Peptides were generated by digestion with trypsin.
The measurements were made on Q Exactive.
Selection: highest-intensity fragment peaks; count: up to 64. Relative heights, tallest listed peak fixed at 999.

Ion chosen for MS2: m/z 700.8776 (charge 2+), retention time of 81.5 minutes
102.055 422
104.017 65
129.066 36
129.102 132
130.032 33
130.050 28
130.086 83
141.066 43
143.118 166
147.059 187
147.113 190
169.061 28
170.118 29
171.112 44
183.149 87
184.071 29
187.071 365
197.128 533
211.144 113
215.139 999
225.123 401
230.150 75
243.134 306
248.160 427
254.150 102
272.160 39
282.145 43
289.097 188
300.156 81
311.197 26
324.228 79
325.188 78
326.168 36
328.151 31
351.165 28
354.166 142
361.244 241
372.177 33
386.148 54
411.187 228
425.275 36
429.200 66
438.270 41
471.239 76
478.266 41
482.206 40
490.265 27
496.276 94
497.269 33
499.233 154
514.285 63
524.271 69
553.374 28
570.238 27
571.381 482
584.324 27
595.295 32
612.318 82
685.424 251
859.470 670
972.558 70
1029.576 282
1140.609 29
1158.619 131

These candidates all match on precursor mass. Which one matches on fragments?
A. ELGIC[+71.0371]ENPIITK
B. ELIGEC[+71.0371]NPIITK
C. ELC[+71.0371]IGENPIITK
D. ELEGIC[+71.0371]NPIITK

Candidate D, ELEGIC[+71.0371]NPIITK. Counting the matched b and y ions gives 8 for A, 8 for B, 7 for C and 12 for D.

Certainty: 99%
Fragment ions: 102.06 (a1); 129.10 (y1-H2O); 130.09 (y1-NH3); 143.12 (internal-GI-CO); 147.11 (y1); 169.06 (internal-EG-H2O); 171.11 (internal-GI); 183.15 (internal-PI-CO); 187.07 (internal-EG); 211.14 (internal-PI); 215.14 (a2); 225.12 (b2-H2O); 230.15 (y2-H2O); 243.13 (b2); 248.16 (y2); 282.15 (internal-LEG-H2O); 289.10 (internal-C[+71.0371]N); 300.16 (internal-LEG); 324.23 (internal-PII); 325.19 (internal-NPI); 354.17 (b3-H2O); 361.24 (y3); 372.18 (b3); 386.15 (internal-C[+71.0371]NP); 411.19 (b4-H2O); 425.28 (internal-PIIT); 429.20 (b4); 438.27 (internal-NPII); 478.27 (y8-NH3²⁺); 499.23 (internal-IC[+71.0371]NP); 524.27 (b5-H2O); 553.37 (y5-H2O); 571.38 (y5); 685.42 (y6); 859.47 (y7); 972.56 (y8); 1029.58 (y9); 1140.61 (y10-H2O); 1158.62 (y10)